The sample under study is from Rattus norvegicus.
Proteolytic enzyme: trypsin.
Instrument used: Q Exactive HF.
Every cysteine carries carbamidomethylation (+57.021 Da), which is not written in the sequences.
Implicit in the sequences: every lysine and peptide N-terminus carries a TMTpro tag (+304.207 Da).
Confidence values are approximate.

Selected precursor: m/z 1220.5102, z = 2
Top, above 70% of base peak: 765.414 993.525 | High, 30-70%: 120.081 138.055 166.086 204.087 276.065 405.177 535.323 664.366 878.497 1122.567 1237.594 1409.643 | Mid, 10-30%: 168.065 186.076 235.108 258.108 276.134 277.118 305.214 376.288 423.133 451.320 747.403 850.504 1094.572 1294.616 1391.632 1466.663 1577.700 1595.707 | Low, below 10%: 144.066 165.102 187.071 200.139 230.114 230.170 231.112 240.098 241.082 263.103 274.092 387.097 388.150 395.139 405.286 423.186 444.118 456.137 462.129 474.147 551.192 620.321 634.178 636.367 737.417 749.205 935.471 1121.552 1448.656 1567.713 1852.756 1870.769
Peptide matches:
  VMETLDEDGDGECDFQEF	confident, 99%
Explained intensity: 80% | Species: Rattus norvegicus | Observed mass: 2439.006 Da
Annotation:
Imm-F: 120.081
y(1): 166.086
internal GE: 187.071
internal QE-CO: 230.114
internal DF-CO: 235.108
internal QE-H2O: 240.098
internal QE: 258.108
internal DF: 263.103
internal CD: 276.065
internal FQ: 276.134
y(2)-H2O: 277.118
whole tag: 305.214
a(1): 376.288
y(3)-H2O: 405.177
internal CDF: 423.133
y(3): 423.186
internal DGEC: 462.129
b(2): 535.323
internal CDFQ: 551.192
a(3): 636.367
b(3): 664.366
a(4): 737.417
b(4)-H2O: 747.403
b(4): 765.414
a(5): 850.504
b(5): 878.497
b(6): 993.525
a(7): 1094.572
b(7): 1122.567
b(8): 1237.594
b(9): 1294.616
b(10)-H2O: 1391.632
b(10): 1409.643
b(11)-H2O: 1448.656
b(11): 1466.663
a(12): 1567.713
b(12)-H2O: 1577.700
b(12): 1595.707
b(14)-H2O: 1852.756
b(14): 1870.769